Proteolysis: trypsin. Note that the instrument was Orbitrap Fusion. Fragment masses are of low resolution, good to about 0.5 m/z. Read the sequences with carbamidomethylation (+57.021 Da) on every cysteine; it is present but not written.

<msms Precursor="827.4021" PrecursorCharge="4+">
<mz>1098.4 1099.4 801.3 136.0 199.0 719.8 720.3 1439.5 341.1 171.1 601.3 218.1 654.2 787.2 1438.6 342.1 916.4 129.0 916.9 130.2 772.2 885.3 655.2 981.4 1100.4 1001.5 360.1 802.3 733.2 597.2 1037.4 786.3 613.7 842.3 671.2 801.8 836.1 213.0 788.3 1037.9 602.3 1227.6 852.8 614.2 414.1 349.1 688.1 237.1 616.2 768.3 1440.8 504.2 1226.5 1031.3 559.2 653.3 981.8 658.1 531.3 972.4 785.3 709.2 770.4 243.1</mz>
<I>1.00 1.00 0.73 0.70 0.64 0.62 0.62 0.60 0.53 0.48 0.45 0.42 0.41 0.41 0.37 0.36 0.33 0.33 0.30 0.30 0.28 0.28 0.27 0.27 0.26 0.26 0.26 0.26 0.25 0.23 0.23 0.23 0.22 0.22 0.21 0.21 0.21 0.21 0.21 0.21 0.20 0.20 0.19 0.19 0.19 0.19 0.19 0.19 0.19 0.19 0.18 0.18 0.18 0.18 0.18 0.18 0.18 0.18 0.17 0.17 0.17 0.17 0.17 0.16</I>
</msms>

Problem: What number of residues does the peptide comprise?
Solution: 29 residues in total.

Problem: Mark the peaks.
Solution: 218.1 y2 | 597.2 y5 | 654.2 y6 | 801.3 y7 | 1001.5 y9 | 1098.4 y10 | 1226.5 y11 | 613.7 y11(2+) | 671.2 y12(2+) | 1438.6 y13 | 719.8 y13(2+) | 801.8 y14(2+) | 916.4 y16(2+) | 981.4 y17(2+) | 1037.4 y18(2+) | 199.0 b2 | 658.1 b6 | 772.2 b7 | 885.3 b8 | 129.0 y1-H2O | 171.1 a2 | 136.0 Y immonium

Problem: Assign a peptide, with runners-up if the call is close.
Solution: VVADSWNIANYLEETYPDKPSLFGSYEAK [99%]